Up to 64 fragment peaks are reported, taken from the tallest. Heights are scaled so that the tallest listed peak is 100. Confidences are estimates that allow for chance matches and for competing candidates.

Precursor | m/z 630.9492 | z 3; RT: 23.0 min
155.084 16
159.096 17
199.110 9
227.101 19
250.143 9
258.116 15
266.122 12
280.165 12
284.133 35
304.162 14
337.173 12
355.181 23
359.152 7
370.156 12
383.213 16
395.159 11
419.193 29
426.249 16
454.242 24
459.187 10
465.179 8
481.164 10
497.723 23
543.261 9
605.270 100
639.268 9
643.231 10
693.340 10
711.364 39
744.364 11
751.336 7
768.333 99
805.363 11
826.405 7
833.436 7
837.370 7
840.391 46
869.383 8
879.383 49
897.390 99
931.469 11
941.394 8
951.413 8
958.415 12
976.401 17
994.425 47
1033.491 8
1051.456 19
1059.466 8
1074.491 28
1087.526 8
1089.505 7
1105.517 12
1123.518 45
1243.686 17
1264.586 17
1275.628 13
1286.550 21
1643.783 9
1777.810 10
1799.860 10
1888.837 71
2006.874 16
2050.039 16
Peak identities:
ion	m/z
y2 +RE	304.162
y3 +D	419.193
y4 +W	605.270
y5 +Y	768.333
y7(2+) +PE	497.723
y8 +G	1051.456
b3 +APW	355.181
b4 +V	454.242
b6 +EQ	711.364
b7 +E	840.391
b8 +G	897.390
b9 +P	994.425
b10 +E	1123.518
b11 +Y	1286.550
y7-H2O	976.401
b3-H2O	337.173
b6-H2O	693.340
b8-H2O	879.383
b10-H2O	1105.517
a4	426.249
int. GP	155.084
int. PE-CO	199.110
int. PE	227.101
int. PWV	383.213
int. YWD	465.179
int. WVEQ	543.261
Peptide call: APWVEQEGPEYWDRE [very strong]
Chemical formula: C86H115N21O28; Monoisotopic mass: 1889.8220 Da; Precursor error: +2.0 ppm; Matched intensity: 62%; Bond coverage: 10 of 14; Taxon: Homo sapiens; Residues the ladder does not order: A1-W3, E5-Q6, R14-E15

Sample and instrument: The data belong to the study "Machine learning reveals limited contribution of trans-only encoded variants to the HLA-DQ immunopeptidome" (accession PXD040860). The sample was prepared from Homo sapiens. Sample details: run type: fraction series; strain: IHW09093; material: HLA-homozygous B lymphoblastoid cells; medium: RPMI with 15% fetal bovine serum and sodium pyruvate; extract: HLA-DQ-bound peptides (SPVL3 antibody affinity eluate); fraction: RP-HPLC fraction 22. No protease was added before measurement. The experiment used TripleTOF 5600 as its mass spectrometer.